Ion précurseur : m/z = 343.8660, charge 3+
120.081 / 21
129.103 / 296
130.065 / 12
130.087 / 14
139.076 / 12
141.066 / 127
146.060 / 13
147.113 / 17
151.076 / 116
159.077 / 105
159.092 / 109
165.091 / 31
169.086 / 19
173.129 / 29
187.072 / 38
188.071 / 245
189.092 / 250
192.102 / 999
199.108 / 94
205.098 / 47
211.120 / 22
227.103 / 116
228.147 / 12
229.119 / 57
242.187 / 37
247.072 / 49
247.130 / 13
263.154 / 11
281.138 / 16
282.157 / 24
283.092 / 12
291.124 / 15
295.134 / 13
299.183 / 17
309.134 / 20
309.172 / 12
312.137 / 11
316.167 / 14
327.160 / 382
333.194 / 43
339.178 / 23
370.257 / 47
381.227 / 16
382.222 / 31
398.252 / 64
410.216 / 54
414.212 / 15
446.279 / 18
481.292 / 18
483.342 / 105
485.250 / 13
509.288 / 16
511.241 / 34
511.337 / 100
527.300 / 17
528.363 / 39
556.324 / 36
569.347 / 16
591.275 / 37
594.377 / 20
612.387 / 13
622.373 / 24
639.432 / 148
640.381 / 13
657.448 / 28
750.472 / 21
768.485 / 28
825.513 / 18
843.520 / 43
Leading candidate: ARAVLKWAD - 50%; alternatively GEARAVLKW - 35%
Precursor neutral mass: 1028.576 Da
Matched peaks (first sequence): Imm-W 159.092 | y(2)-H2O 187.072 | b(2)-NH3 211.120 | b(2) 228.147 | b(3)-NH3 282.157 | b(3) 299.183 | a(4) 370.257 | b(4)-NH3 381.227 | b(4) 398.252 | a(5) 483.342 | b(5) 511.337 | b(6) 639.432 | b(7) 825.513

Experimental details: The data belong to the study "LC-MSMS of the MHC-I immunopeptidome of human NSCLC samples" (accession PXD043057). Material from Homo sapiens was analysed. The analysis was done without digesting the sample with a protease. Mass spectrometer: orbitrap.